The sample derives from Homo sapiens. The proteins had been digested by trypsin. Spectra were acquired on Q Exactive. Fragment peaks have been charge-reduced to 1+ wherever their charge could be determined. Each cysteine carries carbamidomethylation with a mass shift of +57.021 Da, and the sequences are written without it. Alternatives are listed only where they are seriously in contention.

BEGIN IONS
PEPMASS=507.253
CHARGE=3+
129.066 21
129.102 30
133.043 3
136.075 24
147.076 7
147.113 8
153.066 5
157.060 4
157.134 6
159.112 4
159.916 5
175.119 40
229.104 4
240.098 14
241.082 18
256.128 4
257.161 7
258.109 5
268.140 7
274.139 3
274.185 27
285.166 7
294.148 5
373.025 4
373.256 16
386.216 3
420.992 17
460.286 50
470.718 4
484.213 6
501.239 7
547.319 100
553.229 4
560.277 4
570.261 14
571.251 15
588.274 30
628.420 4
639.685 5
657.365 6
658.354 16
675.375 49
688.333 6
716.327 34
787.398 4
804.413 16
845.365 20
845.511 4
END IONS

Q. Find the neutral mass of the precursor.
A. Evaluating 3 × (m/z − 1.00728) gives 1518.737 Da.

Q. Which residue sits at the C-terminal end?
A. R = arginine.

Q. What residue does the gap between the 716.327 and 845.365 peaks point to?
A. The two peaks differ by 129.038; this matches glutamate (E), residue mass 129.043.

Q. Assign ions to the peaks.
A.
* 175.119 = y(1) +R
* 274.185 = y(2) +V
* 373.256 = y(3) +V
* 460.286 = y(4) +S
* 547.319 = y(5) +S
* 675.375 = y(6) +Q
* 804.413 = y(7) +E
* 285.166 = b(2) +QR
* 501.239 = b(4) +ES
* 588.274 = b(5) +S
* 716.327 = b(6) +Q
* 845.365 = b(7) +E
* 257.161 = y(2)-17
* 657.365 = y(6)-18
* 658.354 = y(6)-17
* 787.398 = y(7)-17
* 268.140 = b(2)-17
* 484.213 = b(4)-17
* 570.261 = b(5)-18
* 571.251 = b(5)-17
* 386.216 = a(3)
* 560.277 = a(5)
* 688.333 = a(6)
* 240.098 = int. QE-18
* 256.128 = int. SSV-18
* 258.109 = int. QE
* 274.139 = int. SSV

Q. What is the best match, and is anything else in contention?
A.
* QRESSQEQSSVVR (near certain, 99%)

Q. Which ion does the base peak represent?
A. The peak at m/z 547.319 comes from y(5), that is, the last 5 residues (SSVVR), charge 1+.